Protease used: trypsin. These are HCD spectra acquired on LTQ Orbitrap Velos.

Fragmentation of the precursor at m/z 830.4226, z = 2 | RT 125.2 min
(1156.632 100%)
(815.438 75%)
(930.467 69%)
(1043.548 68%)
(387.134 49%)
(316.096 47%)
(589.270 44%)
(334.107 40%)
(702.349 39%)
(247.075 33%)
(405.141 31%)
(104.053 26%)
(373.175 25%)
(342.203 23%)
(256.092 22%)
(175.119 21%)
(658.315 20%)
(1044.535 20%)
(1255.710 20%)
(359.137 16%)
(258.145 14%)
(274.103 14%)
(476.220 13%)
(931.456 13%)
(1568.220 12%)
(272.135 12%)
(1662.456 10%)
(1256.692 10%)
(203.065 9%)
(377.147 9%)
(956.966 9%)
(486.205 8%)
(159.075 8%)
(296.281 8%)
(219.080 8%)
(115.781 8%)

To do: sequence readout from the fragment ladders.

The neutral mass calculated from the precursor m/z 830.4226 and charge 2+ is 1658.831 Da.

y ladder (C-terminus first), start = water + proton (19.018):
y1 175.119: +156.101 = R
y ion 589.270: +414.151 = an unassigned stretch
y ion 702.349: +113.079 = L/I
y ion 815.438: +113.089 = L/I
y ion 930.467: +115.029 = D
y ion 1043.548: +113.081 = L/I
y ion 1156.632: +113.084 = L/I
y ion 1255.710: +99.078 = V
What remains between the final y ion and the whole peptide (MH+)? 404.13 = an unassigned stretch

b-ion series, N-terminus onward, starting at 1.007 (a proton):
b2 247.075: +246.068 = a gap consistent with D + M
b3 334.107: +87.032 = S
b4 405.141: +71.034 = A

Combined: <gap 246.068>SAVLLDLL<gap 414.151>R. These steps give only the mass of each gap. L = Leu or Ile.

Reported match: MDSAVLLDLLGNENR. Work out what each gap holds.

- MD: calculated 246.067, observed 246.068
- GNEN: calculated 414.150, observed 414.151
Calculated mass 1658.830 Da; observed 1658.831 Da.

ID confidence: firm, 99%
Identified fragments:
imm. M: 104.053
int SA: 159.075
y1: 175.119
int DS: 203.065
a2: 219.080
b2: 247.075
int DSA-18: 256.092
int SAV: 258.145
y2-17: 272.135
int DSA: 274.103
b3-18: 316.096
b3: 334.107
int LLD: 342.203
int DSAV: 373.175
a4: 377.147
b4-18: 387.134
b4: 405.141
b5-18: 486.205
y5: 589.270
y6: 702.349
y7: 815.438
y8: 930.467
y9: 1043.548
y10: 1156.632
y11: 1255.710